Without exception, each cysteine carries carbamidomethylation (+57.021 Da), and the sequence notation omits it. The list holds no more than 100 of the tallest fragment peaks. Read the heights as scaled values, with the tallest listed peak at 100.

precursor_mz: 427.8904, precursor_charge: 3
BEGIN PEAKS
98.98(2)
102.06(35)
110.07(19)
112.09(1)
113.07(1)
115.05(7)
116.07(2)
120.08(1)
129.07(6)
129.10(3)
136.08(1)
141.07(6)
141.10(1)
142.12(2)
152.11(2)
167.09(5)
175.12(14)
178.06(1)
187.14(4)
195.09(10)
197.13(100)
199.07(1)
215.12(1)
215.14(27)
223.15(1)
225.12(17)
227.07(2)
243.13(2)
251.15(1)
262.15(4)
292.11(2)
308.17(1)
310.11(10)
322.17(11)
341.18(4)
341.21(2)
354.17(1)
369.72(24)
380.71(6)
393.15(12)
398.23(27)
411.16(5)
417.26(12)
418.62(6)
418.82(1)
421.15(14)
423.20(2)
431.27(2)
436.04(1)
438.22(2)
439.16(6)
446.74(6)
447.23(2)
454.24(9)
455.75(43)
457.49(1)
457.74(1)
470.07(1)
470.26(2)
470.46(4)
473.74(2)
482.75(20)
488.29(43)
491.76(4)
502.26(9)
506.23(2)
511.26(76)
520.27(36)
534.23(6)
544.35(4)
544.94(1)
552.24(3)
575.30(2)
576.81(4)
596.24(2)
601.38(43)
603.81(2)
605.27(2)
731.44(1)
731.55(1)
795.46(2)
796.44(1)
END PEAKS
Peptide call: ELEDGHLAK[+114.0429]R (near certain)
Modified residues: a diglycine remnant of ubiquitin on K9
Elemental formula: C53H88N18O19
Calculated monoisotopic mass: 1280.6473 Da
Explained intensity: 61%
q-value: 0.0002
Measured neutral mass: 1280.649 Da
Residues the ladder does not order: none
What each peak is: 511.26 (y8-H2O++); 488.29 (y3); 601.38 (y4); 455.75 (y7++); 520.27 (y8++); 102.06 (a1); 398.23 (y6++); 215.14 (a2); 369.72 (y5++); 110.07 (imm(H)); 225.12 (b2-H2O); 175.12 (y1); 417.26 (y2); 195.09 (int GH); 310.11 (int DGH); 439.16 (int EDGH); 446.74 (y7-H2O++); 167.09 (int GH-CO); 576.81 (y9++); 447.23 (y7-NH3++); 795.46 (y6); 243.13 (b2); 423.20 (int DGHL); 354.17 (b3-H2O); 251.15 (int HL); 112.09 (imm(R-NH3)); 308.17 (int GHL); 223.15 (int HL-CO)

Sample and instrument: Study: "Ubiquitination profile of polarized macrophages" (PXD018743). The origin of the sample is Mus musculus. Digestion protease: trypsin. Precursors were fragmented using HCD; instrument: Q Exactive.